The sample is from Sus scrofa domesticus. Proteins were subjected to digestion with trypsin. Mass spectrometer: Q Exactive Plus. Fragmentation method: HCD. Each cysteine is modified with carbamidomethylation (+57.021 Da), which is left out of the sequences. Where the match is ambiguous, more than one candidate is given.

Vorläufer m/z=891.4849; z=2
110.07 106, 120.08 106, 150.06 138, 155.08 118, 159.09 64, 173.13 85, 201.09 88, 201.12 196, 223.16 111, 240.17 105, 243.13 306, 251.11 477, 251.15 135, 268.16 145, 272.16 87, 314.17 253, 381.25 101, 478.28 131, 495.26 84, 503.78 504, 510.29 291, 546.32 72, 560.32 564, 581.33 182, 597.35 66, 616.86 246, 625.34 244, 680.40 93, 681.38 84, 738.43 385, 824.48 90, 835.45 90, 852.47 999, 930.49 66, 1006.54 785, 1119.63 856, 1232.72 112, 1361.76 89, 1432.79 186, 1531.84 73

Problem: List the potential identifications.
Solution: HINLFLNPGILEAVTM
How sure: 99%

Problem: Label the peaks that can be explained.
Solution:
y1 150.06
y2 251.11
y9 930.49
b2 251.15
b4 478.28
b5 625.34
b6 738.43
b7 852.47
b9 1006.54
b9++ 503.78
b10 1119.63
b10++ 560.32
b11 1232.72
b11++ 616.86
b12 1361.76
b12++ 681.38
b13 1432.79
b7-NH3 835.45
b9-NH3++ 495.26
a2 223.16
a5 597.35
a7 824.48
internal PG 155.08
internal VT-CO 173.13
internal EA 201.09
internal VT 201.12
internal LE 243.13
internal PGI 268.16
internal AVT 272.16
internal LEA 314.17
internal PGIL 381.25
internal PGILE 510.29
internal PGILEA 581.33
imm(H) 110.07
imm(F) 120.08

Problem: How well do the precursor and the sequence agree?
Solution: Since the calculated m/z is 891.4846, the error works out to +0.4 ppm.

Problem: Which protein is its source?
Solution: Inositol 1,4,5-trisphosphate receptor (ITPR1, A0A8D1A129), residues 1268 to 1283 (not unique: other genes encoding it, 3).